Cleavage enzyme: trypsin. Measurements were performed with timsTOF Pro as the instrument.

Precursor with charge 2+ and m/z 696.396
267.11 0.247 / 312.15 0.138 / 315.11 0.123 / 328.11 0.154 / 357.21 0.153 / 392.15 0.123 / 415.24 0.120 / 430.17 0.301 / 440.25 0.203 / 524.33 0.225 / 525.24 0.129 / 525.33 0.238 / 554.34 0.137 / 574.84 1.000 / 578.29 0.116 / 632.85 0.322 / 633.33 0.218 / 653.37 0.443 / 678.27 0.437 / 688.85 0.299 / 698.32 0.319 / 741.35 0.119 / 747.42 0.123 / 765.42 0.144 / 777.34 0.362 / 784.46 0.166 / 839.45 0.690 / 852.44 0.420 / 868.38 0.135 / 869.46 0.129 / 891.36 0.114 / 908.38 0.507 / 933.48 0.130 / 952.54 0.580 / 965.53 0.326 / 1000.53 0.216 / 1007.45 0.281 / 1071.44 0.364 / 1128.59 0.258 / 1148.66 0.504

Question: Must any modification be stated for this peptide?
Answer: No, none.

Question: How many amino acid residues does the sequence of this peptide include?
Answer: Residues: 11.

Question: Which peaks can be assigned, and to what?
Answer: 440.25 = b4+, 524.33 = y4+, 574.84 = y9++, 653.37 = y5+, 839.45 = y6+, 952.54 = y7+, 1148.66 = y9+

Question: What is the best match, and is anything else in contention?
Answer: {"KDPVLWEHVLR": "secure"}

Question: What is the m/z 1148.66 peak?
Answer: m/z 1148.66 = y9+; the last 9 residues (PVLWEHVLR), charge 1+.

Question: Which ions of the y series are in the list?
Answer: y4, y5, y6, y7 and y9.

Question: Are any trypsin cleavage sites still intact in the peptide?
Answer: Cleavage did not occur after K1; the total is 1.

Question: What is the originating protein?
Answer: Clathrin heavy chain (EDS130_LOCUS25631, A0A814WMR0, Adineta ricciae), residues 951 to 961 (not unique: other genes encoding it, 1).